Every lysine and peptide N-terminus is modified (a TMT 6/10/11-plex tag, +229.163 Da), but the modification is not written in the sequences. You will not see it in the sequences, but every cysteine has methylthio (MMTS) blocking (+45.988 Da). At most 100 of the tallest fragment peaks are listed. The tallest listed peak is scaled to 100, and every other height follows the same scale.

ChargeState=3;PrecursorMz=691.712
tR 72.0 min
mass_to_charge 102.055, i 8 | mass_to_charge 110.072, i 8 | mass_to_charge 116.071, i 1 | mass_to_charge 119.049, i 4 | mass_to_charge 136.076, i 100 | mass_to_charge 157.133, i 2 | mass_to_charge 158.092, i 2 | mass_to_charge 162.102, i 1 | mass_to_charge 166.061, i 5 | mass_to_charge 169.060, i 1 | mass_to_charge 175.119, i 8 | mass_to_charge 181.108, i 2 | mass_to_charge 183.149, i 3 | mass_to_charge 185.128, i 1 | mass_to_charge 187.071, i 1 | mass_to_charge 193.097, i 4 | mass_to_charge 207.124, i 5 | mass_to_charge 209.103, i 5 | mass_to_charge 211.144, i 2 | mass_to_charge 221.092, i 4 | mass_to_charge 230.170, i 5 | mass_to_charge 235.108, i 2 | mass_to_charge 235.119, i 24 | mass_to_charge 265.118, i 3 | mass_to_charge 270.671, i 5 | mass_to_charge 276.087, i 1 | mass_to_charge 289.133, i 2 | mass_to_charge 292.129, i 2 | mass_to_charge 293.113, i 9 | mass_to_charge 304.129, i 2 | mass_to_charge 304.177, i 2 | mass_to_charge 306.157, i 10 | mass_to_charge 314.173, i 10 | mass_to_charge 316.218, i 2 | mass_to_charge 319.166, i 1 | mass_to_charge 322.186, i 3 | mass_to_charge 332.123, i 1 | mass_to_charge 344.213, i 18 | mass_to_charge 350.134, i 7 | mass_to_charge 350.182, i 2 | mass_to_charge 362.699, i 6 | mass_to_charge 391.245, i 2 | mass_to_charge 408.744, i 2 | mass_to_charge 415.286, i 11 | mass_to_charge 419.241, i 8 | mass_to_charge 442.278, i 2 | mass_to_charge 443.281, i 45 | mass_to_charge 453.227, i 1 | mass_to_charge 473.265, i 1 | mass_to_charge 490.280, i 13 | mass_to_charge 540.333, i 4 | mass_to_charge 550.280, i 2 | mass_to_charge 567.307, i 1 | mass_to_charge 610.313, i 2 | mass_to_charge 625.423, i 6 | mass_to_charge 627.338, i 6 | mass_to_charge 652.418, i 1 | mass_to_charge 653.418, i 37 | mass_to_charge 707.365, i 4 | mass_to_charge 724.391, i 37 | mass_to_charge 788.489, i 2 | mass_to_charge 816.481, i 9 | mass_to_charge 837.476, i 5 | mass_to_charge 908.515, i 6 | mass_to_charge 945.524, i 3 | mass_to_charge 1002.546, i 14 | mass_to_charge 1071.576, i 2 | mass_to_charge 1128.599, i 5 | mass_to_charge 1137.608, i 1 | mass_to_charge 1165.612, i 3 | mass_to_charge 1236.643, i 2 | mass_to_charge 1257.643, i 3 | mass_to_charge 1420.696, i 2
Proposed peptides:
- NVPIYEGYALPHAIMR | 0.99
Mods: only the fixed ones | Chemical formula: C93[13C]4H150N23[15N]O24S | Monoisotopic mass: 2072.1080 Da | Share of listed intensity explained: 94% | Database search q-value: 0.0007 | Observed mass: 2072.114 Da | Residues the ladder does not order: none
Peak labels:
102.055 → immonium E
110.072 → immonium H
136.076 → immonium Y
157.133 → int AL-CO
158.092 → y1-NH3
169.060 → int EG-H2O
175.119 → y1
181.108 → int HA-CO
183.149 → int PI-CO
185.128 → int AL
187.071 → int EG
193.097 → int GY-CO
207.124 → int PH-CO
209.103 → int HA
211.144 → int PI
221.092 → int GY
230.170 → cleaved tag
235.108 → int YA
235.119 → int PH
265.118 → int YE-CO
289.133 → y2-NH3
292.129 → int GYA
293.113 → int YE
306.157 → y2
314.173 → y5²⁺
316.218 → a1
322.186 → int HAI
332.123 → int YEG-H2O
344.213 → b1
350.134 → int YEG
362.699 → y6²⁺
415.286 → a2
419.241 → y3
443.281 → b2
453.227 → int HAIM
490.280 → y4
540.333 → b3
550.280 → int PHAIM
610.313 → y5-NH3
625.423 → a4
627.338 → y5
653.418 → b4
707.365 → y6-NH3
724.391 → y6
788.489 → a5
816.481 → b5
837.476 → y7
908.515 → y8
945.524 → b6
1002.546 → b7
1071.576 → y9
1128.599 → y10
1137.608 → a8
1165.612 → b8
1236.643 → b9
1257.643 → y11
1420.696 → y12

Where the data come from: Species sampled: Oryctolagus cuniculus. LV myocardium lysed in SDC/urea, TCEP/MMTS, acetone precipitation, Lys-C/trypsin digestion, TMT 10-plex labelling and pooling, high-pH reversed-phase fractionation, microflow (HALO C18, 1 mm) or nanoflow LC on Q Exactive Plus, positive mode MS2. The sample: strain: New Zealand White; material: left ventricular myocardium; tmt channels: daunorubicin-treated and saline control, 3 animals each. The proteins underwent trypsin digestion. Dissociation method: HCD.